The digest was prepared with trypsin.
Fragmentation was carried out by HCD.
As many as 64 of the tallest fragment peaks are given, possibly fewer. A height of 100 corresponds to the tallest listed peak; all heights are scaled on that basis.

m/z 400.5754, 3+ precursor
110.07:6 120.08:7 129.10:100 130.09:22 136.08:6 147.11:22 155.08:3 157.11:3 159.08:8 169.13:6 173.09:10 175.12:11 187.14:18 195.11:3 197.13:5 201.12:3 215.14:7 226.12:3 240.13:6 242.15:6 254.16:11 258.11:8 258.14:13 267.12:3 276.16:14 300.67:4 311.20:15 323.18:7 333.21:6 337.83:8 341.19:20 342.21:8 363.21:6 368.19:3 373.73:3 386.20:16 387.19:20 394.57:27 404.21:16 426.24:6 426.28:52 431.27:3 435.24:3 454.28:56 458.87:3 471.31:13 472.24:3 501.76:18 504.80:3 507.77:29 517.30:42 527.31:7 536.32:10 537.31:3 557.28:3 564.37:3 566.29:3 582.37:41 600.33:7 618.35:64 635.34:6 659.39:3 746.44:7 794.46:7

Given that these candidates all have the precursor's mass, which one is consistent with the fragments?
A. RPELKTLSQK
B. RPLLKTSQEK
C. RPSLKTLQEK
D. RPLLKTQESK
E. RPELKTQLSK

RPSLKTLQEK, labeled C. Matches among the b and y ions: 3 for A, 5 for B, 13 for C, 3 for D and 3 for E.

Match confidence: high
What each peak is: 129.10 is y1-H2O, 130.09 is y1-NH3, 147.11 is y1, 187.14 is int TL-CO, 197.13 is int TL-H2O, 201.12 is int SL, 215.14 is int TL, 242.15 is int LQ, 254.16 is b2, 258.11 is int QE, 258.14 is y2-H2O, 276.16 is y2, 300.67 is y5-H2O++, 323.18 is b3-H2O, 333.21 is b6-H2O++, 341.19 is b3, 342.21 is b6++, 373.73 is y6++, 386.20 is y3-H2O, 387.19 is y3-NH3, 394.57 is precursor-H2O+++, 404.21 is y3, 426.28 is a4, 454.28 is b4, 472.24 is int TLQE, 517.30 is y4, 527.31 is b9++, 564.37 is b5-H2O, 582.37 is b5, 600.33 is y5-H2O, 618.35 is y5, 746.44 is y6